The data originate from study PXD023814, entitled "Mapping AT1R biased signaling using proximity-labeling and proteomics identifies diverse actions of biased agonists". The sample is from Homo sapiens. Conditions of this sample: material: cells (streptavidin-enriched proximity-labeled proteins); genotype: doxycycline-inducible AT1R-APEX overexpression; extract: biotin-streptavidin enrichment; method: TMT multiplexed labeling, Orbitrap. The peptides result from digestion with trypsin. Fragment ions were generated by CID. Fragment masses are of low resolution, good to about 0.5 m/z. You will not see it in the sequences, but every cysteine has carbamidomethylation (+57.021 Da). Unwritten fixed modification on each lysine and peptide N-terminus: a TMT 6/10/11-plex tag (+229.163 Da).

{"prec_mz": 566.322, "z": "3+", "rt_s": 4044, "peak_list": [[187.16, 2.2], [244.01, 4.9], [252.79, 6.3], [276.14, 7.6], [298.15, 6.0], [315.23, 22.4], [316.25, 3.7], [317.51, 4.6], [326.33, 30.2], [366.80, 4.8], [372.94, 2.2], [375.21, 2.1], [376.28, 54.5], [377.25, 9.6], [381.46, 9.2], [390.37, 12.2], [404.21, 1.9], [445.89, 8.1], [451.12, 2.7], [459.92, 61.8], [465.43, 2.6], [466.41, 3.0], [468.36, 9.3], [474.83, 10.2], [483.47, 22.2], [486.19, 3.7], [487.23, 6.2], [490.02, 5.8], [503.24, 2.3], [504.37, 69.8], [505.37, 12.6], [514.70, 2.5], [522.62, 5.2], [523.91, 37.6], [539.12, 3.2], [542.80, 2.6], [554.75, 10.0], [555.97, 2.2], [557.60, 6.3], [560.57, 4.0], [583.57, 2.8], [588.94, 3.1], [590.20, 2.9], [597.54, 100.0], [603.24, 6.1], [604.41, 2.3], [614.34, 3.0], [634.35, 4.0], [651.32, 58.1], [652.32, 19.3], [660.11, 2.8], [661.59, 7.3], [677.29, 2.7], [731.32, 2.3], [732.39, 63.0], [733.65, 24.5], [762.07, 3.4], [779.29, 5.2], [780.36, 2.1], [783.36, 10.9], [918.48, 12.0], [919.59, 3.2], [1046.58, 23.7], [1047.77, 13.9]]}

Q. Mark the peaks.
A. 376.28: y1, 504.37: y2, 252.79: y2^2, 651.32: y3, 326.33: y3^2, 390.37: y4^2, 483.47: y5^2, 732.39: b4, 366.80: b4^2, 918.48: b5, 459.92: b5^2, 1046.58: b6, 523.91: b6^2, 597.54: b7^2, 634.35: y3-NH3, 315.23: a1, 377.25: y1 M+1, 505.37: y2 M+1, 652.32: y3 M+1, 919.59: b5 M+1, 1047.77: b6 M+1

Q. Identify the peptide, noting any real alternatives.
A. LM[+15.9949]LEWQFQK
Reliability: 99%

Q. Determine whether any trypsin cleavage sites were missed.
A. It has none.